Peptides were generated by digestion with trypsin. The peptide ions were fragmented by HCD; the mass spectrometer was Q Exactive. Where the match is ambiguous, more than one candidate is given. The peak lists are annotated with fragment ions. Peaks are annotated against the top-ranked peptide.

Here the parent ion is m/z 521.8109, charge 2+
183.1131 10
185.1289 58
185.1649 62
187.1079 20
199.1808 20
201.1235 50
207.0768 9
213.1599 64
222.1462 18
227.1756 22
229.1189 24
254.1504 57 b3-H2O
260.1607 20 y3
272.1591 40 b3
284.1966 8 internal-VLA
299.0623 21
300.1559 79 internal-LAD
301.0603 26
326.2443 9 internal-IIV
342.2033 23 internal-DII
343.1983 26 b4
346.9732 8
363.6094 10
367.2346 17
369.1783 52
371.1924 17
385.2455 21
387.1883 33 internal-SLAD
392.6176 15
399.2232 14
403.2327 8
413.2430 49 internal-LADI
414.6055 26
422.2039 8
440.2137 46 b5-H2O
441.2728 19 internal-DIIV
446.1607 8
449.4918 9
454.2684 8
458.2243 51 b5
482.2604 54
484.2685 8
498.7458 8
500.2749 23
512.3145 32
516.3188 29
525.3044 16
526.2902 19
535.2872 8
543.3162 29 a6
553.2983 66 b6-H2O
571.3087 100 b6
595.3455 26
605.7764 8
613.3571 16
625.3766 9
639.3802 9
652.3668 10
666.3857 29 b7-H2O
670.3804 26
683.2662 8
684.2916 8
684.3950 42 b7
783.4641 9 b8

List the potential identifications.
ASLADIIVLAG
Confidence in the match: almost certain
Other possibilities: none

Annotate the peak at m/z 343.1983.
At m/z 343.1983 the ion is b4, which denotes the first 4 residues (ASLA), charge 1+.